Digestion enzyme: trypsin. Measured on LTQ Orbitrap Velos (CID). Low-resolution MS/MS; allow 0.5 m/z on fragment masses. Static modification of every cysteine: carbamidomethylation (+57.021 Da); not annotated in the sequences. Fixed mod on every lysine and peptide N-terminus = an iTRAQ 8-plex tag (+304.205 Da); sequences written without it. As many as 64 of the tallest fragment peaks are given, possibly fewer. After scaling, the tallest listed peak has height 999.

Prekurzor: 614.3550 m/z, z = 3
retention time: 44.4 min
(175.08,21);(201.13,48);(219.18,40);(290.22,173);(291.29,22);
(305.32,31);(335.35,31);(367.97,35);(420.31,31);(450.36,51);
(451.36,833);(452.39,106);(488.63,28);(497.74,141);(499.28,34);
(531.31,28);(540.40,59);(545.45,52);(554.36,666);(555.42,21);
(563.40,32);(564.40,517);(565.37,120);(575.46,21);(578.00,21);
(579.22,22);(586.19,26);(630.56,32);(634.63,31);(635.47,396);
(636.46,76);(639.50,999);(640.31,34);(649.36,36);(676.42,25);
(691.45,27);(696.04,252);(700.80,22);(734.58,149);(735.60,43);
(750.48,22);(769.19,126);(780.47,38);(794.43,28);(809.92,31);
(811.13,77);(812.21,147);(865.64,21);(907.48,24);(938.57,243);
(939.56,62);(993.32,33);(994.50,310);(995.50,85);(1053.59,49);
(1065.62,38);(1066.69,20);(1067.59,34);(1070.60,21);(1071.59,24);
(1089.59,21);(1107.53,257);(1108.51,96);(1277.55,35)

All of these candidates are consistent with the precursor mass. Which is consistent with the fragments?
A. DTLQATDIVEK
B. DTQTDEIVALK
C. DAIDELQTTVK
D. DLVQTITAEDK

Chosen: B (DTQTDEIVALK).

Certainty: 0.99
Assigned peaks:
- b1+, 420.31
- y1+, 451.36
- y1+ M+1, 452.39
- b6++, 497.74
- b7++, 554.36
- y2+, 564.40
- y2+ M+1, 565.37
- y3+, 635.47
- y3+ M+1, 636.46
- b9++, 639.50
- b3+, 649.36
- b10++, 696.04
- y4+, 734.58
- y4+ M+1, 735.60
- b4+, 750.48
- b6+, 994.50
- b6+ M+1, 995.50
- b7-H2O+, 1089.59
- b7+, 1107.53
- b7+ M+1, 1108.51
- b9+, 1277.55